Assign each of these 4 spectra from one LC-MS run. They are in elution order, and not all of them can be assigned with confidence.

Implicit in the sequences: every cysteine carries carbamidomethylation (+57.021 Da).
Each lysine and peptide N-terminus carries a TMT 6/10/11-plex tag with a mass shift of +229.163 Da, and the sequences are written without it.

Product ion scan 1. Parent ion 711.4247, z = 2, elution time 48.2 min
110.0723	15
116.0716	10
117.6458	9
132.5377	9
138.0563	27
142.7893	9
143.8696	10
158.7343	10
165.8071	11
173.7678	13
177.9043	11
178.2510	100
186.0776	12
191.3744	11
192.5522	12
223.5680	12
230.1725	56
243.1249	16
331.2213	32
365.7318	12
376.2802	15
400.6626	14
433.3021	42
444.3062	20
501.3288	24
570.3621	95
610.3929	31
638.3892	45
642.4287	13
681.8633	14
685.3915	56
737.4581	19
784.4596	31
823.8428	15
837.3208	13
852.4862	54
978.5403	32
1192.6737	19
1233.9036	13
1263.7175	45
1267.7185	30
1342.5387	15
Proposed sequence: TIGHVDHGK (99%)
Modified residues: only the fixed ones | Observed mass: 1420.835 Da | Specificity: one end was not made by the enzyme
Matched peaks:
H immonium: 110.07
cleaved tag: 230.17
b1: 331.22
y1: 376.28
y2: 433.30
b2: 444.31
b3: 501.33
y3: 570.36
a4: 610.39
b4: 638.39
y4: 685.39
b5: 737.46
y5: 784.46
b6: 852.49
y7: 978.54

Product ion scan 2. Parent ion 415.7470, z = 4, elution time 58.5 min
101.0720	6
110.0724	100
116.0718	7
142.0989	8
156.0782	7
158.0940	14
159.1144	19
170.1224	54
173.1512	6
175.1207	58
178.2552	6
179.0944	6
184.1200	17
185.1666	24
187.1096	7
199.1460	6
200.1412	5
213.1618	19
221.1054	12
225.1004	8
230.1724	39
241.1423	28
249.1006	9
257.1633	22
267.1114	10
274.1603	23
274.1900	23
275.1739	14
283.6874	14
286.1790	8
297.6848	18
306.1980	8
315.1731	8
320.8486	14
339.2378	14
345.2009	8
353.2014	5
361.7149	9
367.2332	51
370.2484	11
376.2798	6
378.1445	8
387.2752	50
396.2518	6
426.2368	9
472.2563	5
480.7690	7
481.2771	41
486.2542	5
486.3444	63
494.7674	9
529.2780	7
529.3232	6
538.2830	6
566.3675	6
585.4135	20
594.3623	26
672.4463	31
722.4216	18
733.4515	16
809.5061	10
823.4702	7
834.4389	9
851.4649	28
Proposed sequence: HNLQEHSVVLVR (99%)
Modified residues: only the fixed ones | Observed mass: 1658.959 Da | Specificity: one end was not made by the enzyme
Matched peaks:
Q immonium: 101.07
H immonium: 110.07
y1-17: 158.09
int SV-28: 159.11
y1: 175.12
b1(2+): 184.12
int VL-28: 185.17
int SV: 187.11
int VV: 199.15
int VL: 213.16
int HS: 225.10
cleaved tag: 230.17
b2(2+): 241.14
int EH-18: 249.10
y2-17: 257.16
int EH: 267.11
y2: 274.19
int SVV: 286.18
b3(2+): 297.68
a1: 339.24
b4-17(2+): 353.20
b4(2+): 361.71
b1: 367.23
y3-17: 370.25
y3: 387.28
y7-18(2+): 396.25
b5(2+): 426.24
b2: 481.28
b6-17(2+): 486.25
y4: 486.34
b6(2+): 494.77
b7-18(2+): 529.28
b7(2+): 538.28
a3: 566.37
y5: 585.41
b3: 594.36
y6: 672.45
b4: 722.42
y7: 809.51
a5: 823.47
b5-17: 834.44
b5: 851.46

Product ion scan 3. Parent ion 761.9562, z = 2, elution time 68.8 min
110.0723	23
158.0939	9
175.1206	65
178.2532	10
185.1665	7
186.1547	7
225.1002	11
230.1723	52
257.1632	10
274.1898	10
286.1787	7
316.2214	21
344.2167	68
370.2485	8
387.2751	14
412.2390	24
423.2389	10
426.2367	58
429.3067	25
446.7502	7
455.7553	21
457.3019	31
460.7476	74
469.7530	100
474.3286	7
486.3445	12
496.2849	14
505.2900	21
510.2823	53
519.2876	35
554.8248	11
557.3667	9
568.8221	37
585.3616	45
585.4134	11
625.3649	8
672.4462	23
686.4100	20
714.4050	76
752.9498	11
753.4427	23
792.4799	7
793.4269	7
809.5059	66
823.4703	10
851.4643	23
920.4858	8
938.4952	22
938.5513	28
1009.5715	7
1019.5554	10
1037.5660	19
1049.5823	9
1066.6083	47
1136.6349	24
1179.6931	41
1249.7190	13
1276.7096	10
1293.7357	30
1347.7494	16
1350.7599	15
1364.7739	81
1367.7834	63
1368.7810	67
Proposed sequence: NLQEHSVVLVR (99%)
Modified residues: only the fixed ones | Observed mass: 1521.898 Da | Specificity: one end was not made by the enzyme
Matched peaks:
H immonium: 110.07
y1-17: 158.09
y1: 175.12
int HS: 225.10
cleaved tag: 230.17
y2-17: 257.16
y2: 274.19
int SVV: 286.18
a1: 316.22
b1: 344.22
y3-17: 370.25
y3: 387.28
int HSVV: 423.24
b5(2+): 426.24
a2: 429.31
b2: 457.30
b6-18(2+): 460.75
b6(2+): 469.75
y4: 486.34
b7-18(2+): 510.28
b7(2+): 519.29
a3: 557.37
b8(2+): 568.82
b3: 585.36
y5: 585.41
b9(2+): 625.36
y6: 672.45
a4: 686.41
b4: 714.41
parent-18(2+): 752.95
parent-17(2+): 753.44
y7-17: 792.48
y7: 809.51
a5: 823.47
b5: 851.46
b6-18: 920.49
b6: 938.50
y8: 938.55
a7: 1009.57
b7-18: 1019.56
b7: 1037.57
y9-17: 1049.58
y9: 1066.61
b8: 1136.63
y10: 1179.69
b9: 1249.72

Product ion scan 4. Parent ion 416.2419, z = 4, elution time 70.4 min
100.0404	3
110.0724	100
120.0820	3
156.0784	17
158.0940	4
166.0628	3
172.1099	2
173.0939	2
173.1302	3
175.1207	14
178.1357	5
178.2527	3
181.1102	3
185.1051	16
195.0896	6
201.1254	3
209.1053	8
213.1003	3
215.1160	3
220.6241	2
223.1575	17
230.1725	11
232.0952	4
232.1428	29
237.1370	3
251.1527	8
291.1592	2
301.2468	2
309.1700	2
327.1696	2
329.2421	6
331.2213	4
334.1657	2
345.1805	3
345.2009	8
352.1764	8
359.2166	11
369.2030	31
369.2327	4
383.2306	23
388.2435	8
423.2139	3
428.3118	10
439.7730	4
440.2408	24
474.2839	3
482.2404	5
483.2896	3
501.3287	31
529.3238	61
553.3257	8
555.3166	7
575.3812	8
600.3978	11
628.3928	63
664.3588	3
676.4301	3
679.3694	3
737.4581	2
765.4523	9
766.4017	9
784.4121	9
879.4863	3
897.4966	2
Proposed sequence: no peptide assigned
Observed mass: 1660.938 Da

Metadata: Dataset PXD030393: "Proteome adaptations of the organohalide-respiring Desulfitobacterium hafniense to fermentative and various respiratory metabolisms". The analysed material came from Desulfitobacterium hafniense DCB-2. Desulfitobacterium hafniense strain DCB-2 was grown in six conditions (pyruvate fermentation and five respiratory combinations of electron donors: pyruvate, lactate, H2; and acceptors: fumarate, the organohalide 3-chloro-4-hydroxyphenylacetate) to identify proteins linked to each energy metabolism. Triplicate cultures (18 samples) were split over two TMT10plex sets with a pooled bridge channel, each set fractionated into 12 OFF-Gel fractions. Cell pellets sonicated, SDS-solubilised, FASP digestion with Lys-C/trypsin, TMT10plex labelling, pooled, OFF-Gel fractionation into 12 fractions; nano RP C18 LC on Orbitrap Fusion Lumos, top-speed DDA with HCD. Sample details: strain: DCB-2; material: cells; extract: OFF-Gel peptide fraction; fraction: 10. Digestion protease: trypsin. The instrument in this experiment was Orbitrap Fusion Lumos; ions were fragmented by HCD.